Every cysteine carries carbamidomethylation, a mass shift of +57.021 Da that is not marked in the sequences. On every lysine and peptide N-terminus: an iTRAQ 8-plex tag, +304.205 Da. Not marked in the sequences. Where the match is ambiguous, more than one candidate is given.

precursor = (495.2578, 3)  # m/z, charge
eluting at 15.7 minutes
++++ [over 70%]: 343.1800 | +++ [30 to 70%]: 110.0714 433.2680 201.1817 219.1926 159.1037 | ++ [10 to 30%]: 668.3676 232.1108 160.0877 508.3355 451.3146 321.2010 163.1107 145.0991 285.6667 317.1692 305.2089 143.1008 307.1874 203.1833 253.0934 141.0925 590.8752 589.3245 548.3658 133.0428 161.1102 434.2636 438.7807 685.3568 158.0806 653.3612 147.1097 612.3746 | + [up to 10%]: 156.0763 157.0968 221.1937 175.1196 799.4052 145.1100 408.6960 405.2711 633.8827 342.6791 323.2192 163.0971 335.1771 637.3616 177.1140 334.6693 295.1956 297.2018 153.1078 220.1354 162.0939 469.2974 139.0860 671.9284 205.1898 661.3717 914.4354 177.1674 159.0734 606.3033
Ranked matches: {"QHDMCGK": 0.99}
Elemental formula: C47[13C]14H102N18[15N]2O18S2; Intensity explained: 39%; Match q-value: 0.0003; Source protein: Glutathione S-transferase (C7M84_002351, A0A423TR82); Location: 539-545; Precursor neutral mass: 1482.752 Da
What each peak is:
mz,ion
110.0714,imm. H
133.0428,imm. C(cam)
285.6667,b2^2+
305.2089,intact tag
334.6693,b3-17^2+
343.1800,b3^2+
405.2711,a1
408.6960,b4^2+
433.2680,b1
451.3146,y1
508.3355,y2
668.3676,y3
685.3568,b3
799.4052,y4
914.4354,y5

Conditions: The sample comes from Penaeus vannamei. Sample conditions: material: hepatopancreas; treatment: white spot syndrome virus infection; time: 12 h post infection. enzyme=trypsin. Instrument = Q Exactive HF.